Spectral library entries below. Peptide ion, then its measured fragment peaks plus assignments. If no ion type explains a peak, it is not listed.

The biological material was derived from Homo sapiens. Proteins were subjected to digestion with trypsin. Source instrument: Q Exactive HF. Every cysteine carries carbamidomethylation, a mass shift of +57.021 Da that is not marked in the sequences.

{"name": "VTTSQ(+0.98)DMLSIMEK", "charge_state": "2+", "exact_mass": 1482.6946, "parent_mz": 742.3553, "mz": [129.102, 130.086, 147.113, 173.128, 183.113, 201.123, 258.144, 276.156, 284.161, 407.194, 520.278, 607.311, 720.392, 851.426, 949.434, 966.463, 1095.499, 1182.535, 1283.586, 1384.633], "relInt": [87, 25, 42, 87, 50, 100, 23, 13, 27, 40, 14, 65, 33, 28, 13, 66, 31, 53, 53, 9], "label": ["y1-H2O", "y1-NH3", "y1", "a2", "b2-H2O", "b2", "y2-H2O", "y2", "b3-H2O", "y3", "y4", "y5", "y6", "y7", "y8-NH3", "y8", "y9", "y10", "y11", "y12"]}
Certainty: confident, 99%

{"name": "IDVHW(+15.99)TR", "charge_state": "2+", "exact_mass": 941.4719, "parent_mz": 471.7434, "mz": [72.081, 74.061, 86.097, 110.071, 159.092, 175.119, 201.123, 209.141, 229.117, 237.135, 276.167, 308.153, 357.688, 415.201, 437.250, 460.228, 465.244, 478.240, 615.298, 714.361, 829.395], "relInt": [56, 12, 100, 39, 3, 22, 14, 3, 29, 14, 37, 50, 24, 19, 4, 3, 2, 40, 32, 13, 4], "label": ["imm(V)", "imm(T)", "imm(L/I)", "imm(H)", "imm(W)", "y1", "a2", "internal-VH-CO", "b2", "internal-VH", "y2", "y4++", "y5++", "y6++", "a4", "y3-H2O", "b4", "y3", "y4", "y5", "y6"]}
Certainty: fairly confident, 90%